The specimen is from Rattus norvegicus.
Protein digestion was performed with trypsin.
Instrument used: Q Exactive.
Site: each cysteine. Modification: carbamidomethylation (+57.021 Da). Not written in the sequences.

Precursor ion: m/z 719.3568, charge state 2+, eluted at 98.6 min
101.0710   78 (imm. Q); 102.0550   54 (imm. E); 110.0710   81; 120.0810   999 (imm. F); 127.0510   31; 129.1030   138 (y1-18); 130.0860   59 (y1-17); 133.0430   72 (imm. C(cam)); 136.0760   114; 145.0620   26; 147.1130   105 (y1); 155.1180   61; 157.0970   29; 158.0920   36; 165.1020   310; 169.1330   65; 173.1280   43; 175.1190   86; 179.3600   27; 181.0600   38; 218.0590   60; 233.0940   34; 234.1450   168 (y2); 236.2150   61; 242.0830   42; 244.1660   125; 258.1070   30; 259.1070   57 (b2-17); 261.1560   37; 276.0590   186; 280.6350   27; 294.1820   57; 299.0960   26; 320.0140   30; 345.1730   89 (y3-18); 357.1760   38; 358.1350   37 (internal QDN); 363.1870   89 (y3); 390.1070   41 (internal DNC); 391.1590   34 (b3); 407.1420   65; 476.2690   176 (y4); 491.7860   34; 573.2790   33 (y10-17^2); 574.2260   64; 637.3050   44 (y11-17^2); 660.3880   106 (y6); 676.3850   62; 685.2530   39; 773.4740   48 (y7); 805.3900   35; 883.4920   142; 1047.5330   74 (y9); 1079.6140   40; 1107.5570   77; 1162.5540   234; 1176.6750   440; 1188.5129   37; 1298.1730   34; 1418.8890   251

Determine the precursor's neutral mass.
Neutral mass = 2 × (m/z − 1.00728) = 1436.699 Da.

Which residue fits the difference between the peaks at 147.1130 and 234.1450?
The gap comes to 87.0320. The residue that fits is serine (S), residue mass 87.0320.

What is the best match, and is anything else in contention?
- FQDNCLAILESK (0.99)

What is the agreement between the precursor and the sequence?
Since the calculated m/z is 719.3558, the error works out to +1.4 ppm.

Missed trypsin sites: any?
No missed cleavages.

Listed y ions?
y1, y2, y3, y4, y6, y7 and y9.